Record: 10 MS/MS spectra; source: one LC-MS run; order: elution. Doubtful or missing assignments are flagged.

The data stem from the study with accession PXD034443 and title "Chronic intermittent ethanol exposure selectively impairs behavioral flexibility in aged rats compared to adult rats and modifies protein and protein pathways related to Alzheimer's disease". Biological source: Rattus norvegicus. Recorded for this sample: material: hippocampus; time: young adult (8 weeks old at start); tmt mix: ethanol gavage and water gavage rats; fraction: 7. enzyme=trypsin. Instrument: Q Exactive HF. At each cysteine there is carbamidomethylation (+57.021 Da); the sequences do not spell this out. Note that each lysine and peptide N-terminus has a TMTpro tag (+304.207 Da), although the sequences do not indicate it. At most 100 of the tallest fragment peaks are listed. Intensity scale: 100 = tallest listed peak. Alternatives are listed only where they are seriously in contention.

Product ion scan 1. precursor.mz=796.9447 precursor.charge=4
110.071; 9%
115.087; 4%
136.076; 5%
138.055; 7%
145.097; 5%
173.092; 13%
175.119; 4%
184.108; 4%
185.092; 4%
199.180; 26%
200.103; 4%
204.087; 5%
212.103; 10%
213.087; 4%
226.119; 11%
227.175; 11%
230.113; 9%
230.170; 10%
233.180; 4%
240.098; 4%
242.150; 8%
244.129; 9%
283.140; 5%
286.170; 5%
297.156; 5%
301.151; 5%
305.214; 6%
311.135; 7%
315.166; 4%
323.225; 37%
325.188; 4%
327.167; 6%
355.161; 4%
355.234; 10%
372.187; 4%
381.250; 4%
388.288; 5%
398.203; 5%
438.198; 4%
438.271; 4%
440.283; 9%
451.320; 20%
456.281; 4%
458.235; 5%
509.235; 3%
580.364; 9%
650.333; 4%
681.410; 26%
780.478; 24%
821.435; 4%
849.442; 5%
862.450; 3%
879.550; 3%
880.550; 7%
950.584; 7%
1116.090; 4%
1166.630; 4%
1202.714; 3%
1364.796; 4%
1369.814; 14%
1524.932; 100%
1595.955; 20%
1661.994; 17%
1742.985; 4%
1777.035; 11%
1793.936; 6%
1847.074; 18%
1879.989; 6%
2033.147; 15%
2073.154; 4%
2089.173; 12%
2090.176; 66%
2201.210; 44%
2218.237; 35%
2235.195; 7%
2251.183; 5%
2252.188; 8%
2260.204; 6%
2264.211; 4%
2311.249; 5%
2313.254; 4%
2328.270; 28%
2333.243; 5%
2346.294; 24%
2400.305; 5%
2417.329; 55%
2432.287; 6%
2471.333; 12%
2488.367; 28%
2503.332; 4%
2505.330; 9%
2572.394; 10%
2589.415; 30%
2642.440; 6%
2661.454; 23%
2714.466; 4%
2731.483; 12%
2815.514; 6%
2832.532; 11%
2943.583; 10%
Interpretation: LLQTAATAAQQGGQANHPTAAVVTEK - 0.60
Ions assigned:
immonium H	110.071
whole tag	305.214
y5++	440.283
y1	451.320
y2	580.364
y3	681.410
y4	780.478
y5	879.550
y6	950.584
b20	2235.195

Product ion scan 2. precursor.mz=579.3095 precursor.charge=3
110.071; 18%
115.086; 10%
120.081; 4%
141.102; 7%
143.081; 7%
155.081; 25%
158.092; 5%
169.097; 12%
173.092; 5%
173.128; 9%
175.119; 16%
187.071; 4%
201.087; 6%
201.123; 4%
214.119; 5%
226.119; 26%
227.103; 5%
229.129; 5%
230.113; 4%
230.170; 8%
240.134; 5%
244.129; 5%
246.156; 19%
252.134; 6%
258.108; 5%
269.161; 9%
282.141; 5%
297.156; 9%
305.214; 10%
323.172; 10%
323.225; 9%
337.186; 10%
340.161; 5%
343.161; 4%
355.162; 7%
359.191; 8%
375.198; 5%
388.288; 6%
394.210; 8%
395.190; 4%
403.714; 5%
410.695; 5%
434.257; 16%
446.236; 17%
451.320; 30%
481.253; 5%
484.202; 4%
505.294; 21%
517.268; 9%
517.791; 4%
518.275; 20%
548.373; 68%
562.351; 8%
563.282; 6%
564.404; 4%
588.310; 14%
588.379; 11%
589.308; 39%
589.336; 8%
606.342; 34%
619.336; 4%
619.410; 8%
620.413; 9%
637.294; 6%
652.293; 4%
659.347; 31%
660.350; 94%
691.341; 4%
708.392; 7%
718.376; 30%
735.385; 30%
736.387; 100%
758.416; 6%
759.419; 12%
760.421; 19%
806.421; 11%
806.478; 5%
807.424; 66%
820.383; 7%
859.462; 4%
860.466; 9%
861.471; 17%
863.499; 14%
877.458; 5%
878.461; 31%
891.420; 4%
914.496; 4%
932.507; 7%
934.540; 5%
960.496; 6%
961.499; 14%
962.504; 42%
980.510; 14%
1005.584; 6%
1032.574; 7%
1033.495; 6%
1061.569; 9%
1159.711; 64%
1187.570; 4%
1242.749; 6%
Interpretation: EATEAATVAAAAEAR - 0.99
Theoretical neutral mass: 1734.9073 Da
Precursor error: -0.4 ppm
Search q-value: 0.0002
Protein: Synaptic vesicle membrane protein VAT-1 homolog (Vat1, Q3MIE4)
Ions assigned:
y1-NH3	158.092
y1	175.119
y2-NH3	229.129
y2	246.156
whole tag	305.214
y3	375.198
b1	434.257
y4	446.236
b2	505.294
y5	517.268
y6	588.310
b3	606.342
y7	659.347
b4	735.385
y8	758.416
b5	806.421
y9	859.462
b6	877.458
b7-H2O	960.496

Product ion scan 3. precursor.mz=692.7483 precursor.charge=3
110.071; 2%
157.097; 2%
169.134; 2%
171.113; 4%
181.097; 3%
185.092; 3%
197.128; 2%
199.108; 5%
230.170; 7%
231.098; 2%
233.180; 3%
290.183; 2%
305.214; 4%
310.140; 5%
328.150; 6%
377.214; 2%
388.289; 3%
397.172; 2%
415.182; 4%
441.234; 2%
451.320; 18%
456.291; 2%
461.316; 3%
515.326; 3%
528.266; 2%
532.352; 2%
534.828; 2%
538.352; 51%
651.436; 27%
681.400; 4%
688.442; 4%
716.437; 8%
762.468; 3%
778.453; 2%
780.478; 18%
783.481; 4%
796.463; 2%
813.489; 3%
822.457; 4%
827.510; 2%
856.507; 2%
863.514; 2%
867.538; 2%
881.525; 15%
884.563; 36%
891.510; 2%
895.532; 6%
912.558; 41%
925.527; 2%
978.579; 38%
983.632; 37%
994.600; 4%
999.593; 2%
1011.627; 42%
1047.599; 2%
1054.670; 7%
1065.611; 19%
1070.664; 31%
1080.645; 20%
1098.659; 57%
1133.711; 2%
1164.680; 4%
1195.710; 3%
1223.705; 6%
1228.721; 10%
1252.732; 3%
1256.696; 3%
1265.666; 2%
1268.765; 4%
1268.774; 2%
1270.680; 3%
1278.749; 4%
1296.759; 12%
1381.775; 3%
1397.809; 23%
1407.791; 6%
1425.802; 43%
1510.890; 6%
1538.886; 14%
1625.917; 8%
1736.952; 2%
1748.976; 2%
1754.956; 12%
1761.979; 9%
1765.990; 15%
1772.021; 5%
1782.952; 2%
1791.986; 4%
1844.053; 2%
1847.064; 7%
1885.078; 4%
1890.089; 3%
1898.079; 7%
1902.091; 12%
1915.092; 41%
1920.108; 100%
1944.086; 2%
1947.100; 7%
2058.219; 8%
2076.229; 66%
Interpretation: RAPSPVVSPTELSK - 0.99
Theoretical neutral mass: 2075.2236 Da
Precursor error: -0.2 ppm
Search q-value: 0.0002
Ions assigned:
int(PS-CO)	157.097
int(PV-CO)	169.134
int(PT-CO)	171.113
int(PT-H2O)	181.097
int(PS)	185.092
int(PV)	197.128
int(PT)	199.108
int(TE)	231.098
whole tag	305.214
int(PTE-H2O)	310.140
int(PTE)	328.150
int(SPTE)	415.182
int(PTEL)	441.234
y1	451.320
b1	461.316
b2-NH3	515.326
int(PTELS)	528.266
b2	532.352
y2	538.352
y3	651.436
a4	688.442
b4	716.437
y4-H2O	762.468
y4	780.478
b5-NH3	796.463
b5	813.489
y5-H2O	863.514
y5	881.525
a6	884.563
b6-NH3	895.532
b6	912.558
y6	978.579
a7	983.632
b7-NH3	994.600
b7	1011.627
y7-H2O	1047.599
y7	1065.611
a8	1070.664
b8-H2O	1080.645
b8	1098.659
y8	1164.680
b9	1195.710
a10	1268.765
b10-H2O	1278.749
b10	1296.759
a11	1397.809
b11-H2O	1407.791
b11	1425.802
a12	1510.890
b12	1538.886
b13	1625.917
p	2076.229

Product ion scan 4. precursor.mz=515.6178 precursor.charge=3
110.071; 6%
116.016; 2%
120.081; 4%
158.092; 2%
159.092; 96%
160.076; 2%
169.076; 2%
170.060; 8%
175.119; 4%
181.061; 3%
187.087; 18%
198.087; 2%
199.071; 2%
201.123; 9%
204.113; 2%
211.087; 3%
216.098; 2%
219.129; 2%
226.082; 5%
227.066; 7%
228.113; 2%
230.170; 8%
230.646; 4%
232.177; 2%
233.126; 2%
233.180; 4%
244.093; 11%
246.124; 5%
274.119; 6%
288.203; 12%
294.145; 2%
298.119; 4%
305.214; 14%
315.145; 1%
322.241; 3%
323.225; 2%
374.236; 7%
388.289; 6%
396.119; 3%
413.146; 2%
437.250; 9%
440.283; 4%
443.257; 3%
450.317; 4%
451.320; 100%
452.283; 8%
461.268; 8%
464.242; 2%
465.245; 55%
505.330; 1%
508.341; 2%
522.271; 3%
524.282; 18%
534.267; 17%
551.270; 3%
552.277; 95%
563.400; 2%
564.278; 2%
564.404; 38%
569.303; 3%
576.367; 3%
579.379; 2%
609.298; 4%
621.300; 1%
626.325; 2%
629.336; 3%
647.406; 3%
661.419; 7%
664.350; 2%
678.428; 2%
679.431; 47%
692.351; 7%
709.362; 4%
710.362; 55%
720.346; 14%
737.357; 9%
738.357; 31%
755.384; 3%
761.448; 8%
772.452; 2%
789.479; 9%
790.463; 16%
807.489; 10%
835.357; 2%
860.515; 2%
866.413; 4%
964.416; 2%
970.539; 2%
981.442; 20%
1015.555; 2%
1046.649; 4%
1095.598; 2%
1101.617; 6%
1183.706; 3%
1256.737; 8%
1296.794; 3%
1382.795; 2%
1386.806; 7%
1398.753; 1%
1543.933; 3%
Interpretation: CSWQDLK - 0.99
Theoretical neutral mass: 1543.8314 Da
Precursor error: +0.1 ppm
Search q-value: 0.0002
Ions assigned:
immonium W	159.092
int(QD-CO)	216.098
int(QD)	244.093
int(SW-CO)	246.124
int(SW)	274.119
whole tag	305.214
int(WQ)	315.145
a1	437.250
y1	451.320
b1	465.245
a2	524.282
b2-H2O	534.267
b2	552.277
y2	564.404
y3-H2O	661.419
y3	679.431
a3	710.362
b3-H2O	720.346
b3	738.357
y4-H2O	789.479
y4-NH3	790.463
y4	807.489
b4	866.413
b5-NH3	964.416
b5	981.442

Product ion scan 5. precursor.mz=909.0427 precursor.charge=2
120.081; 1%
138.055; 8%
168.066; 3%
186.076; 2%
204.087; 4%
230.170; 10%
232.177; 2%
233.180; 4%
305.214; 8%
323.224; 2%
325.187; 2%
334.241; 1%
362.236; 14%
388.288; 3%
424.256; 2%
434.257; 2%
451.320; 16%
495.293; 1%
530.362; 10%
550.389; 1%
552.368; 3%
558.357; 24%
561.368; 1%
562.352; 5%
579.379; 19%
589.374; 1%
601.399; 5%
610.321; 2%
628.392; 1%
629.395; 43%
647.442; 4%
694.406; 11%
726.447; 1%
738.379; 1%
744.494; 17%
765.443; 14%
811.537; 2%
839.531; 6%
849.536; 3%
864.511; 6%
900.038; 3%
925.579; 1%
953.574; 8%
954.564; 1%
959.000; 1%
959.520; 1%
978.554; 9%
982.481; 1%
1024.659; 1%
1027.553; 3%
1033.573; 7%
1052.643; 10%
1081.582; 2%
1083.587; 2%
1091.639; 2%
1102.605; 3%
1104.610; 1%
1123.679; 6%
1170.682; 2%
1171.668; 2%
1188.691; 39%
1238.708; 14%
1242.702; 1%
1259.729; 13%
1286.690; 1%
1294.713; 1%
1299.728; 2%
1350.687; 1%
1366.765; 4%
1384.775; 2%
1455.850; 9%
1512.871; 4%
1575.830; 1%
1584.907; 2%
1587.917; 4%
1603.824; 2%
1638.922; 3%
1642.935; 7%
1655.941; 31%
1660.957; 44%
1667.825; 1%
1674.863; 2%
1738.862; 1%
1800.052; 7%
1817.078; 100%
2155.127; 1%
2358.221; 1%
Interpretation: GPVAPLNVADQK - 0.99
Theoretical neutral mass: 1816.0704 Da
Precursor error: +0.3 ppm
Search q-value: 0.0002
Ions assigned:
whole tag	305.214
int(PLN)	325.187
a1	334.241
b1	362.236
int(PLNV)	424.256
y1	451.320
int(PLNVA)	495.293
a3	530.362
b3	558.357
y2-H2O	561.368
y2-NH3	562.352
y2	579.379
a4	601.399
int(PLNVAD)	610.321
b4	629.395
y3	694.406
b5	726.447
y4	765.443
a6	811.537
b6	839.531
y5	864.511
p-H2O++	900.038
a7	925.579
b7	953.574
y6	978.554
b8	1052.643
y7	1091.639
b9	1123.679
y8-H2O	1170.682
y8-NH3	1171.668
y8	1188.691
b10	1238.708
y9-NH3	1242.702
y9	1259.729
b11	1366.765
y11	1455.850
p	1817.078

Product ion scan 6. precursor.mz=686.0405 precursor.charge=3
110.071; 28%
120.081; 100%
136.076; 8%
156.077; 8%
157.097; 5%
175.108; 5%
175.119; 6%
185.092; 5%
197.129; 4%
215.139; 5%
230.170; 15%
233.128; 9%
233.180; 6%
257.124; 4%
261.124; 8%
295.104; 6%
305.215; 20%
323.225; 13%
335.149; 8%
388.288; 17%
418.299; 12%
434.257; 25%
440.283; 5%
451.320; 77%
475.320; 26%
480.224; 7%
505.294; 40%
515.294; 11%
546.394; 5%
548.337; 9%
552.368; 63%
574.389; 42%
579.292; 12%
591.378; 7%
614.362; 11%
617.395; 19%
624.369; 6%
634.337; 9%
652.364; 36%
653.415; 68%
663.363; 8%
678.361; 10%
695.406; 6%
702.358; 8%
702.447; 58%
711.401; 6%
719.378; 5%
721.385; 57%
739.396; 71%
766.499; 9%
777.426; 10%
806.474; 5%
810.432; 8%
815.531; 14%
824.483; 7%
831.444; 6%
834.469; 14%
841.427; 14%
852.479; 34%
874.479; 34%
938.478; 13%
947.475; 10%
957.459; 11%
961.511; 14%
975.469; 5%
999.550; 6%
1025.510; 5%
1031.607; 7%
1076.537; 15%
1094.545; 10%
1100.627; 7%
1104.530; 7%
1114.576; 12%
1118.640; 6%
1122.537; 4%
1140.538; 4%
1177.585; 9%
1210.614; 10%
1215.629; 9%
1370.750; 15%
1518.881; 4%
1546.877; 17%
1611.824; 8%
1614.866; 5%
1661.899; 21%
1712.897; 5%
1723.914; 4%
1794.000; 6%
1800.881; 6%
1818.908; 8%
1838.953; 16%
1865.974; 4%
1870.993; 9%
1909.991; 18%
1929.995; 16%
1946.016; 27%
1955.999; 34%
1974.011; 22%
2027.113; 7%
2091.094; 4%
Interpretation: IGVQLTDSPYVVASM[Oxidation]R - 0.99
Theoretical neutral mass: 2055.0995 Da
Precursor error: +0.1 ppm
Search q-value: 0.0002
Ions assigned:
immonium Y	136.076
y1	175.119
whole tag	305.215
b1	418.299
b2	475.320
y4	480.224
y5-CH4SO	515.294
a3	546.394
b3	574.389
y5	579.292
y6-CH4SO	614.362
y6	678.361
b4	702.447
y7-CH4SO	777.426
b5	815.531
y7	841.427
y8-CH4SO	874.479
y8	938.478
y9-CH4SO	961.511
y9	1025.510
b7	1031.607
y10-CH4SO	1076.537
b8-H2O	1100.627
b8	1118.640
y10	1140.538
y11-CH4SO	1177.585

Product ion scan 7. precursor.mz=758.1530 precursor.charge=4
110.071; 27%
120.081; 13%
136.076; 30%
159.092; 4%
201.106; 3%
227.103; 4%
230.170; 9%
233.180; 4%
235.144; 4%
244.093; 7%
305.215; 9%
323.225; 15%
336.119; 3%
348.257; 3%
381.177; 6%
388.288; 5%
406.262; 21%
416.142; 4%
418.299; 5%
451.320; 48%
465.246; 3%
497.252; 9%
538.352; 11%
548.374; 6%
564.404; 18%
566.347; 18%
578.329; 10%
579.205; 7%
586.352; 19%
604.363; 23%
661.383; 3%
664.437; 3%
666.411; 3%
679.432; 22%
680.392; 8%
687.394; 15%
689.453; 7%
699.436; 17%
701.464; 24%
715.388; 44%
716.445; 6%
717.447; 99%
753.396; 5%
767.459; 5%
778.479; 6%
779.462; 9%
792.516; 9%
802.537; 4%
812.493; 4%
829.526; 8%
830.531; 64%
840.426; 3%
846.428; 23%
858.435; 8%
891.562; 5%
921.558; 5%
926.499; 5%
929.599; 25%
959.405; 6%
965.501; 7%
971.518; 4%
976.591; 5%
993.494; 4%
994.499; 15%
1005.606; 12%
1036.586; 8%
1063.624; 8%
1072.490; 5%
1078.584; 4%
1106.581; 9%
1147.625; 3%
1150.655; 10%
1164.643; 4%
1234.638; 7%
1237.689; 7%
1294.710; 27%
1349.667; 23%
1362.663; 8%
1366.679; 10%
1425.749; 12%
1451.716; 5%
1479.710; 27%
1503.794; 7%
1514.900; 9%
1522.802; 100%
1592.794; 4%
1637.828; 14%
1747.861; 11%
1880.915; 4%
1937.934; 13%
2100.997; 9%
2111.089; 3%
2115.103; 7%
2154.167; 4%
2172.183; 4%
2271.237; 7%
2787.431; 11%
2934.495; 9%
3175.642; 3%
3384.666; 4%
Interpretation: TPTLIVYGDQDPMGSSSFQHLK - 0.99
Theoretical neutral mass: 3028.5825 Da
Precursor error: +0.1 ppm
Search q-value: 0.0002
Ions assigned:
immonium H	110.071
immonium F	120.081
immonium Y	136.076
int(DQ)	244.093
whole tag	305.215
int(YGD)	336.119
b1	406.262
int(GDQD)	416.142
y1	451.320
y2	564.404
b3-H2O	586.352
b3	604.363
a4	689.453
b4-H2O	699.436
y3	701.464
b4	717.447
y11-NH3++	753.396
a5	802.537
y4-NH3	812.493
y4	829.526
b5	830.531
b6	929.599
y5	976.591
y6	1063.624
y7	1150.655
y8	1237.689
y9	1294.710
y10	1425.749
y11	1522.802
y12	1637.828
y14	1880.915
y15	1937.934
y16	2100.997

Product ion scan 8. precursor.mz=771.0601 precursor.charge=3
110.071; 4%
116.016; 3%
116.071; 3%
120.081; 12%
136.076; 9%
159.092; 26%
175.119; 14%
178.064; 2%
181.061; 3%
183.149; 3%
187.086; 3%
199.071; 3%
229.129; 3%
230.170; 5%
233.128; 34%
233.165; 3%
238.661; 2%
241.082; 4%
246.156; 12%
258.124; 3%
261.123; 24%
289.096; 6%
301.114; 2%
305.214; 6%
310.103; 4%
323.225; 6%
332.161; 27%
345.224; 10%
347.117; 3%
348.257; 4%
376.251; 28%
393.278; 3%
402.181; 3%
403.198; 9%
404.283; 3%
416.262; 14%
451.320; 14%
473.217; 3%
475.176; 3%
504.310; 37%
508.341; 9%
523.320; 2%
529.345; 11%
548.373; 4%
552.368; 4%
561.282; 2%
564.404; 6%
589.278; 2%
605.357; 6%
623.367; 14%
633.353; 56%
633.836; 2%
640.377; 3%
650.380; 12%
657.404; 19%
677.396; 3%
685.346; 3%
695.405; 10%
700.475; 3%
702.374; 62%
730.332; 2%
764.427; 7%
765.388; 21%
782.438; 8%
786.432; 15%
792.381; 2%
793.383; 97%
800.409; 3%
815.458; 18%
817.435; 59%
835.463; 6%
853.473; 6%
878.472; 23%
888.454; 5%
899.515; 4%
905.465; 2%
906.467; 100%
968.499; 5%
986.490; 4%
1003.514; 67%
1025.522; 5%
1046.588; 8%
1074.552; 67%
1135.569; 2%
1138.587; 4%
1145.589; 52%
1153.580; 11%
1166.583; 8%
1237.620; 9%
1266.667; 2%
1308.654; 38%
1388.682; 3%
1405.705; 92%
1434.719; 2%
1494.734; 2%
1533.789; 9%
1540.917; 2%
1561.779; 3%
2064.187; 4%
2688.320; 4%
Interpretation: AQECLPYAAWCQLAVAR - 0.99
Theoretical neutral mass: 2310.1574 Da
Precursor error: +0.5 ppm
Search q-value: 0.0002
Protein: 40-kDa huntingtin-associated protein (F8a1, M0RDU0)
Ions assigned:
immonium Y	136.076
immonium W	159.092
y1	175.119
y2-NH3	229.129
int(PY-CO)	233.128
y2	246.156
int(AW)	258.124
int(PY)	261.123
int(CQ)	289.096
whole tag	305.214
int(PYA)	332.161
y3	345.224
int(WC)	347.117
a1	348.257
b1	376.251
int(CQL)	402.181
int(PYAA)	403.198
y4	416.262
int(CQLA)	473.217
int(WCQ)	475.176
b2	504.310
y5	529.345
int(PYAAW)	589.278
a3	605.357
b3	633.353
y6-NH3	640.377
y6	657.404
p-NH3+++	765.388
b4	793.383
y7-NH3	800.409
y7	817.435
a5	878.472
b5-H2O	888.454
b5	906.467
b6-NH3	986.490
b6	1003.514
y9	1074.552
a7	1138.587
y10	1145.589
b7	1166.583
b8	1237.620
b9	1308.654
y12-NH3	1388.682
y12	1405.705
b10	1494.734
Another precursor seems to contribute: FATASADGQIFIYDGK, charge 3, m/z 771.42; its peaks: y1 451.320, y2 508.341, b2 523.320, y3 623.367, b4 695.405, b5 782.438, y4 786.432, b6 853.473, y5 899.515, b7 968.499, b8 1025.522, y6 1046.588, b9 1153.580, b10 1266.667

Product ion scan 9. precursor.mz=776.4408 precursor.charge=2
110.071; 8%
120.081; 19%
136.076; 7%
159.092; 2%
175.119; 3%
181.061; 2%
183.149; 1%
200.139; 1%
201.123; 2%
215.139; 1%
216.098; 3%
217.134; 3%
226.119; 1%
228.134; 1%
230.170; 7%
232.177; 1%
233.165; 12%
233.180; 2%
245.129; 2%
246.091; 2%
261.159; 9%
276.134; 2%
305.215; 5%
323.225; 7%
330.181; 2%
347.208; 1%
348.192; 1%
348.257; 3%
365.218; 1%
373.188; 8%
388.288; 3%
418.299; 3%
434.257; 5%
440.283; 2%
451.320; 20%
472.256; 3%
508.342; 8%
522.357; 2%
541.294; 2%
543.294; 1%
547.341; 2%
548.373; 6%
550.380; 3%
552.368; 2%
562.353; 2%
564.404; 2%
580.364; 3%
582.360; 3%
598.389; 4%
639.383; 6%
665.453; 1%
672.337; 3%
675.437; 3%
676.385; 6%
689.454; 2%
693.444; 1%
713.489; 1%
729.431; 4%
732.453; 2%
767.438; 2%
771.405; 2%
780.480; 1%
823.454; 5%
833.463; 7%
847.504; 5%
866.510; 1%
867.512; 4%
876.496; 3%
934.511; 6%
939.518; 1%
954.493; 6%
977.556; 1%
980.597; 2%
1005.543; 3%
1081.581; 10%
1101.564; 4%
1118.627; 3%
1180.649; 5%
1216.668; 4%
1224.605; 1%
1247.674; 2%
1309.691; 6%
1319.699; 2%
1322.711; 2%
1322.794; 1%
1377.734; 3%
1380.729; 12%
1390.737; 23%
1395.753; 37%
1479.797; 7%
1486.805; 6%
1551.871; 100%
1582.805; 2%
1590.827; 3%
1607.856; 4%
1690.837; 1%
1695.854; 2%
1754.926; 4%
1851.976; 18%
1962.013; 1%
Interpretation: ELEFMFK - 0.99
Theoretical neutral mass: 1550.8664 Da
Precursor error: +0.4 ppm
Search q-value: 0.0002
Protein: C-type lectin domain family 2 member L (Clec2l, Q0ZCA7)
Ions assigned:
immonium F	120.081
whole tag	305.215
b1	434.257
y1	451.320
b2	547.341
y2	598.389
b3	676.385
y3	729.431
p-H2O++	767.438
b4	823.454
y4	876.496
b5	954.493
y5	1005.543
b6	1101.564
y6	1118.627
p	1551.871

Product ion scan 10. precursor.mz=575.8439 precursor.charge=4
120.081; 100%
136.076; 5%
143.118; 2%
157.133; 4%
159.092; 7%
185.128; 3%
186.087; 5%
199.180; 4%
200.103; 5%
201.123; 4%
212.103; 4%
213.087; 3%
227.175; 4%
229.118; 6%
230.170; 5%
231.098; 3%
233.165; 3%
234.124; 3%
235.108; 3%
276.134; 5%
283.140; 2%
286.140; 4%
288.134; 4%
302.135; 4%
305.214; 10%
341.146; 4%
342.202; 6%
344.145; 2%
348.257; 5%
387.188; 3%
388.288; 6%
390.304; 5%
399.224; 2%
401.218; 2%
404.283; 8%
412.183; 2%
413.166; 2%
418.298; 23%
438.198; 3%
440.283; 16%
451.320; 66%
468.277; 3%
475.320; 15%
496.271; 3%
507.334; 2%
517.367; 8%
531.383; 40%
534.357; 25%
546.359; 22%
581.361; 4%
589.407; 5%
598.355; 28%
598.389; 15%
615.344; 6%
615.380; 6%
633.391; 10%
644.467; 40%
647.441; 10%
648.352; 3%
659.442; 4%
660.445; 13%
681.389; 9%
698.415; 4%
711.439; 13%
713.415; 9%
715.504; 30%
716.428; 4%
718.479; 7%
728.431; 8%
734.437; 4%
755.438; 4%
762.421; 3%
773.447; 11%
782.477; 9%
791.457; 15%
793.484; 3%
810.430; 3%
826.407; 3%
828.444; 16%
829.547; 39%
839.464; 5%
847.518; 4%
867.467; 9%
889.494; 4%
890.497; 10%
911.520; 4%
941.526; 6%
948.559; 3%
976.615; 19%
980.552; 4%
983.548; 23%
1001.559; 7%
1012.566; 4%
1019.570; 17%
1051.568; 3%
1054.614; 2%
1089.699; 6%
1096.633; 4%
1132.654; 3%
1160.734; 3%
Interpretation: ILLANFLAQTEALM[Oxidation]K - 0.99
Theoretical neutral mass: 2299.3471 Da
Precursor error: -0.3 ppm
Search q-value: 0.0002
Protein: Glucose-6-phosphate isomerase (Gpi, Q6P6V0)
Ions assigned:
immonium F	120.081
int(LA-CO)	157.133
int(LA)	185.128
int(AN)	186.087
int(LL-CO)	199.180
int(AQ)	200.103
int(TE-H2O)	213.087
int(LL)	227.175
int(TE)	231.098
int(TEA)	302.135
whole tag	305.214
a1	390.304
b1	418.298
y1	451.320
b2	531.383
y2-CH4SO	534.357
y2	598.355
b3	644.467
y3-CH4SO	647.441
y3	711.439
b4	715.504
y4-CH4SO	718.479
y4	782.477
b5	829.547
y5-CH4SO	847.518
y5	911.520
b6	976.615
y6	1012.566
b7	1089.699
b8	1160.734